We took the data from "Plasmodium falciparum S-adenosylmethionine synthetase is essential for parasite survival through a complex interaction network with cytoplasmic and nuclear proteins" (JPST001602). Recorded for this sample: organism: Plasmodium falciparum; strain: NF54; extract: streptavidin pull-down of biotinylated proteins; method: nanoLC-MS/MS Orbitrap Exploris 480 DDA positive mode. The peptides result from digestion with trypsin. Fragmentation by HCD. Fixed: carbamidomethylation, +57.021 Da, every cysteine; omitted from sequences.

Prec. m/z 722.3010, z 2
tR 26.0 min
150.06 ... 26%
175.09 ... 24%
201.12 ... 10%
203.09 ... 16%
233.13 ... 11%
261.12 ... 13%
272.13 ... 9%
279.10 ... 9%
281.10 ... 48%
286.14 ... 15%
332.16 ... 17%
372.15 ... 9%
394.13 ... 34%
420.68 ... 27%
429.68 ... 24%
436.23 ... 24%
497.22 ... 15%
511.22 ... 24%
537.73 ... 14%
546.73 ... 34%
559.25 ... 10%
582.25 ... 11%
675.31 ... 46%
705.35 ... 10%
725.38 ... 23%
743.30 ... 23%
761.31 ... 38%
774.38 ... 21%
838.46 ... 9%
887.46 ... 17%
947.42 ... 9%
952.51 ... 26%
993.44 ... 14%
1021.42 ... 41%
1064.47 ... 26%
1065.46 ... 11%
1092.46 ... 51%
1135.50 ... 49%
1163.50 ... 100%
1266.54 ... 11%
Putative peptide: ADRDESSPYAAMM [near certain]
Mods: none
Elemental formula: C58H90N16O23S2
Precursor mass error: +4.7 ppm
Cleavages seen: 6 of 12
Stretches of unproven order: A1-S7
Annotation:
y(1)	150.06
int. AM-CO	175.09
int. AM	203.09
int. PY-CO	233.13
int. PY	261.12
int. SSP	272.13
y(2)	281.10
int. PYA	332.16
b(7)-H2O^2+	372.15
b(8)-H2O^2+	420.68
b(8)^2+	429.68
b(9)^2+	511.22
b(10)-H2O^2+	537.73
b(10)^2+	546.73
b(11)^2+	582.25
b(7)-H2O	743.30
b(7)	761.31
b(9)	1021.42
a(10)	1064.47
b(10)	1092.46
a(11)	1135.50
b(11)	1163.50